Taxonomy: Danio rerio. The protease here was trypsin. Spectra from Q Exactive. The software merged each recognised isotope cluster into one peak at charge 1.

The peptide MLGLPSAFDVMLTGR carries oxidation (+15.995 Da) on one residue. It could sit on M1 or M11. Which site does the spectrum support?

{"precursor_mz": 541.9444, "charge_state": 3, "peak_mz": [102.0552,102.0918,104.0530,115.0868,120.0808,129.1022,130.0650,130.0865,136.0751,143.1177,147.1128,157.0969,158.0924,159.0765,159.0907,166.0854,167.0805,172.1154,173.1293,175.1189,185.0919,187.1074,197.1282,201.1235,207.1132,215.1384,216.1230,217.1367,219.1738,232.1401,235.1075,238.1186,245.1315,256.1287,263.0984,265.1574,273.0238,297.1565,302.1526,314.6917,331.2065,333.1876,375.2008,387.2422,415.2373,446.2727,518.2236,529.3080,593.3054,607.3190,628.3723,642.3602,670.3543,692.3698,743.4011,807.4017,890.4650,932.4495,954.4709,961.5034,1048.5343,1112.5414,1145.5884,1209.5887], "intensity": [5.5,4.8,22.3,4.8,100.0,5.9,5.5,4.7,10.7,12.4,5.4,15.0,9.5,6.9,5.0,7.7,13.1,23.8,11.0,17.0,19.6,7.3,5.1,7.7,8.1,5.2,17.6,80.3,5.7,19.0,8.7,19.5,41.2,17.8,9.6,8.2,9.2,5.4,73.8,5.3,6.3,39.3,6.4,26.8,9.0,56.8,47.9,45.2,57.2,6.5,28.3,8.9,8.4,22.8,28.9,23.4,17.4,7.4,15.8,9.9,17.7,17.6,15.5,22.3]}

The modification is assigned to M11: MLGLPSAFDVM[Oxidation]LTGR. Compatible with b2 at 245.1315, b3 at 302.1526 and y5 at 593.3054: M11. Not compatible: M1.

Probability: 99%
Peak labels: 104.0530 Imm-M; 120.0808 Imm-F; 157.0969 int PS-CO; 158.0924 y1-NH3; 159.0765 int SA; 167.0805 int PS-H2O; 175.1189 y1; 185.0919 int PS; 197.1282 int LT-H2O; 215.1384 int LT; 217.1367 a2; 232.1401 y2; 238.1186 int PSA-H2O; 245.1315 b2; 256.1287 int PSA; 265.1574 y5-CH4SO^2+; 297.1565 y5^2+; 302.1526 b3; 333.1876 y3; 387.2422 a4; 415.2373 b4; 446.2727 y4; 518.2236 int PSAFD; 529.3080 y5-CH4SO; 593.3054 y5; 628.3723 y6-CH4SO; 642.3602 a7; 670.3543 b7; 692.3698 y6; 743.4011 y7-CH4SO; 807.4017 y7; 932.4495 b9; 954.4709 y8; 961.5034 y9-CH4SO; 1048.5343 y10-CH4SO; 1112.5414 y10; 1145.5884 y11-CH4SO; 1209.5887 y11